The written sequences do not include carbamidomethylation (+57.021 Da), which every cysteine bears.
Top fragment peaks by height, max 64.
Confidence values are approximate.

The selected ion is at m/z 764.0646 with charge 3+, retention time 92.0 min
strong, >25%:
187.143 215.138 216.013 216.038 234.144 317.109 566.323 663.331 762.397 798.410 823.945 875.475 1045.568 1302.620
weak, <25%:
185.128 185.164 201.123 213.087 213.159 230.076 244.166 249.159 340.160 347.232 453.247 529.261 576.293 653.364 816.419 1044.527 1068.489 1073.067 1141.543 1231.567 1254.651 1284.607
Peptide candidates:
1. TTHLLSYLDNSGILVSNDISK - 90%
Theoretical neutral mass: 2289.1852 Da; Mass error: -5.8 ppm; Intensity explained: 65%; Cleavages seen: 14 of 20; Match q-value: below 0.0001; From protein: SAM-dependent MTase RsmB/NOP-type domain-containing protein (SMU_1139c, Q8DU19); Residues: 106-126; Protein's organism: Streptococcus mutans; Measured neutral mass: 2289.172 Da; Order taken from the database: T1-H3, L8-D9, N10-S11, N17-D18, S20-K21
Ion assignments:
185.16: internal-LV-CO
201.12: internal-LS
213.16: internal-LV
230.08: internal-DN
234.14: y2
317.11: internal-DNS
340.16: b3
347.23: y3
453.25: b4
566.32: b5
576.29: y5
653.36: b6
663.33: y6
762.40: y7
798.41: b7-H2O
816.42: b7
875.48: y8
1044.53: b9
1045.57: y10
1141.54: b10-NH3
1284.61: b12-H2O
1302.62: b12

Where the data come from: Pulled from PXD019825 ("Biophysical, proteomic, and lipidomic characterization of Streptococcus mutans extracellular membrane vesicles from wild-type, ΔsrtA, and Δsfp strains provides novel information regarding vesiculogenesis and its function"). The material is from Streptococcus mutans serotype C. Conditions of this sample: material: cytoplasmic membrane; medium: Terleckyj defined medium; genotype: srtA deletion. The digest was prepared with trypsin. Instrument: Q Exactive HF.